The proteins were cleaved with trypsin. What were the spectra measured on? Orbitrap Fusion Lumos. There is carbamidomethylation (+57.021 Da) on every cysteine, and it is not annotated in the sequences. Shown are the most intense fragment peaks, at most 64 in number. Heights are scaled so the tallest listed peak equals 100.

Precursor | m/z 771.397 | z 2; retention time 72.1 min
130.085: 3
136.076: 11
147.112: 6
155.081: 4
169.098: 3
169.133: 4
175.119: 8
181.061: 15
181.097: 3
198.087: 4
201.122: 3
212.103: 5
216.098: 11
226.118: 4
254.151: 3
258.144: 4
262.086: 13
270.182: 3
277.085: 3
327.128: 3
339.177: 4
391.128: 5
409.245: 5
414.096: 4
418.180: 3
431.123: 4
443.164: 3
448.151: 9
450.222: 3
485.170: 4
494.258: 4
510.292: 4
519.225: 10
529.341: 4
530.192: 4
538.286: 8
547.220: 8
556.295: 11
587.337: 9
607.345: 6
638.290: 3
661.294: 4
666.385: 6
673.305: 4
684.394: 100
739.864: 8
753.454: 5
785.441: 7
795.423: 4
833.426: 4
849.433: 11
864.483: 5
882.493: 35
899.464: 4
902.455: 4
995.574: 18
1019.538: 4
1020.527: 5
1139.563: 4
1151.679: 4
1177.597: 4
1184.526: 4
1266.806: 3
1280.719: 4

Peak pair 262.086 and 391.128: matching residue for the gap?
The gap amounts to 129.042; the matching residue is glutamate (E) at residue mass 129.043.

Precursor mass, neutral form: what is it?
1540.779 Da, i.e. (m/z − 1.00728) × 2.

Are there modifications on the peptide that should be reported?
Yes, the peptide has oxidation on M2.

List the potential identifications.
NM(+15.99)EGVIPTPPTLEK, probability 99%

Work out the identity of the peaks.
147.11 y1 | 587.34 y5 | 684.39 y6 | 785.44 y7 | 882.49 y8 | 995.57 y9 | 1151.68 y11 | 1280.72 y12 | 262.09 b2 | 391.13 b3 | 448.15 b4 | 547.22 b5 | 130.09 y1-NH3 | 258.14 y2-H2O | 666.39 y6-H2O | 864.48 y8-H2O | 198.09 b2-CH4SO | 327.13 b3-CH4SO | 431.12 b4-NH3 | 530.19 b5-NH3 | 519.23 a5 | 270.18 internal-GVI | 277.09 internal-M(+15.99)E | 409.25 internal-IPTP | 494.26 internal-PTPPT | 538.29 internal-PPTLE | 607.35 internal-PTPPTL

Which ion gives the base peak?
Assignment for m/z 684.394: y6, i.e. the last 6 residues (PPTLEK), charge 1+.

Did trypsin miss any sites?
It has none.

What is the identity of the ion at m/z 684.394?
You are looking at y6 at m/z 684.394, which corresponds to the last 6 residues (PPTLEK), charge 1+.

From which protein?
Proteasome subunit beta (g.5526, A0A1B6EQR0, Cuerna arida), residues 179 to 192.